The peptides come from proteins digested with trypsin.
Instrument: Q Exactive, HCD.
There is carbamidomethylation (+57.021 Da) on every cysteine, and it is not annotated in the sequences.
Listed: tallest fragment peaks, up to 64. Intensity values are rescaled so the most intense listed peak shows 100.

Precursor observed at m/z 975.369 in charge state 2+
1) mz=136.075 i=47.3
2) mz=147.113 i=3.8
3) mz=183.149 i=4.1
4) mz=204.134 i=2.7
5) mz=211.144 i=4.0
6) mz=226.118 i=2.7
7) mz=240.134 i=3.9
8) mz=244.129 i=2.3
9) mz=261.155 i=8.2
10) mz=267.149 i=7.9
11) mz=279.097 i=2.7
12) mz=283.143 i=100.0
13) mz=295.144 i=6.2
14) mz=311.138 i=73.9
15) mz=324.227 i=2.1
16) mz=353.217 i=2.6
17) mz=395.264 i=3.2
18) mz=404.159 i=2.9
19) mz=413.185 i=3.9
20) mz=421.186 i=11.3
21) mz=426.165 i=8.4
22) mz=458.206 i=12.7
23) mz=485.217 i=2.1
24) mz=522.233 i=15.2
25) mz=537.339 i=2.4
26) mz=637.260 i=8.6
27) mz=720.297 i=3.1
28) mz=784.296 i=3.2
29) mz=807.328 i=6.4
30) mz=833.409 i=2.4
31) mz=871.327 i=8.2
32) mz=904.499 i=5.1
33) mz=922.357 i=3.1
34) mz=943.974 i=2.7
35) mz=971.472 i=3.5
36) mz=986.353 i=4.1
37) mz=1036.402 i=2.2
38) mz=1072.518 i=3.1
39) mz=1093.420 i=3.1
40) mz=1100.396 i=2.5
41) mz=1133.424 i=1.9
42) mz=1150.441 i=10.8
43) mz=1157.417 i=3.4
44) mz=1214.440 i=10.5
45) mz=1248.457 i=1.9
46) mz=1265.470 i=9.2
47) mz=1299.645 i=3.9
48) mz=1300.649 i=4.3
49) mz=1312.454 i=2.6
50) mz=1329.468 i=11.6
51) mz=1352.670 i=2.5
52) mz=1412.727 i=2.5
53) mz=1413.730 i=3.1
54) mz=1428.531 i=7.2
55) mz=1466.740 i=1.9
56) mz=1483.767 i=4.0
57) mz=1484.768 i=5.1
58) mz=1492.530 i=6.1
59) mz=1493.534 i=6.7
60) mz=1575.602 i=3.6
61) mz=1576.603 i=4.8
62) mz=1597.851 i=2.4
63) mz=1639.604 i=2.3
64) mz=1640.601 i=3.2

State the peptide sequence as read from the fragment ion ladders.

Precursor m/z 975.369 at 2+ works out to 1948.723 Da neutral mass.

The y ions, taken from the C-terminus, build up from water plus a proton (19.018):
y1 147.113: +128.095 = K
y2 261.155: +114.042 = N
y3 421.186: +160.031 = C(+57.02)
y4 522.233: +101.047 = T
y5 637.260: +115.027 = D
y6 784.296: +147.036 = M(+15.99)
y7 871.327: +87.031 = S
y8 986.353: +115.026 = D
y9 1100.396: +114.043 = N
y10 1157.417: +57.021 = G
y11 1214.440: +57.023 = G
y12 1329.468: +115.028 = a mass that would fit D
y13 1492.530: +163.062 = Y
y14 1639.604: +147.074 = F
The whole peptide (MH+) lies 310.13 above the last y ion, matching a gap consistent with F + Y

b ions in order from the N-terminus, measured from a proton (1.007):
b2 311.138: +310.131 = a gap consistent with F + Y
b3 458.206: +147.068 = F

So far the sequence reads {310.131}FY{115.028}GGNDSM(+15.99)DTCNK, with masses in place of the unread parts.

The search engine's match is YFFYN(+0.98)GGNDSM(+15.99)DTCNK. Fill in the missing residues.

Gap 310.131 -> YF (310.132)
Gap 115.028 -> N(+0.98) (115.027)
Whole peptide: calculated 1948.724 Da, measured 1948.723.

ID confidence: 99%
Peaks accounted for: 147.11: y1; 261.16: y2; 421.19: y3; 522.23: y4; 637.26: y5; 784.30: y6; 871.33: y7; 986.35: y8; 1100.40: y9; 1157.42: y10; 1214.44: y11; 1329.47: y12; 1492.53: y13; 1639.60: y14; 311.14: b2; 458.21: b3; 244.13: y2-NH3; 404.16: y3-NH3; 720.30: y6-CH4SO; 807.33: y7-CH4SO; 922.36: y8-CH4SO; 1036.40: y9-CH4SO; 1093.42: y10-CH4SO; 1150.44: y11-CH4SO; 1265.47: y12-CH4SO; 1428.53: y13-CH4SO; 1575.60: y14-CH4SO; 283.14: a2; 267.15: internal-FF-CO; 279.10: internal-YN(+0.98); 295.14: internal-FF; 426.17: internal-FYN(+0.98); 136.08: immonium Y; 1493.53: y13+i; 1576.60: y14-CH4SO+i; 1640.60: y14+i